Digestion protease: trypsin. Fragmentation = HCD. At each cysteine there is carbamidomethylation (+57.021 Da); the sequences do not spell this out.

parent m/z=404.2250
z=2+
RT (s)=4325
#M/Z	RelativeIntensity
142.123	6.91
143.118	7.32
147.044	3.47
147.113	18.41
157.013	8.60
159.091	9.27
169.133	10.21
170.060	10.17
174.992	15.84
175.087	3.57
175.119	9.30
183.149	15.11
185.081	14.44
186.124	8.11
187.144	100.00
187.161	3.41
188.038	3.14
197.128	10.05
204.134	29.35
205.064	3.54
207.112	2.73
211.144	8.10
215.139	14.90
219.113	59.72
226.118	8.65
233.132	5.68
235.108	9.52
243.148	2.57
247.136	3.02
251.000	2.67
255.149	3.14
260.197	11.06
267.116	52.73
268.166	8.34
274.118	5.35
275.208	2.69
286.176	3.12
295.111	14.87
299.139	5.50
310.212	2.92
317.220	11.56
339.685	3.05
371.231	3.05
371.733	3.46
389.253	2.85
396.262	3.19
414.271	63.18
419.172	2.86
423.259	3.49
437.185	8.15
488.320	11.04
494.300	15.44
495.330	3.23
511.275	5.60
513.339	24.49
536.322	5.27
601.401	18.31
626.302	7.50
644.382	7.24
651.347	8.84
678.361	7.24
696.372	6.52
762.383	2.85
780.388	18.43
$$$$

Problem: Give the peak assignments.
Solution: 147.113 = y1 +K, 204.134 = y2 +G, 317.220 = y3 +I, 414.271 = y4 +P, 513.339 = y5 +V, 644.382 = y6 +M, 295.111 = b2 +YM, 186.124 = y2-H2O, 396.262 = y4-H2O, 267.116 = a2, 268.166 = int PIG, 310.212 = int VPI

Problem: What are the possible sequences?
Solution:
#1 YMVPIGK: 0.99
Likely also present: TITLEDFNKK [z=3] - 215.139 = b2, 275.208 = y2, 389.253 = y3, 536.322 = y4, 651.347 = y5, 780.388 = y6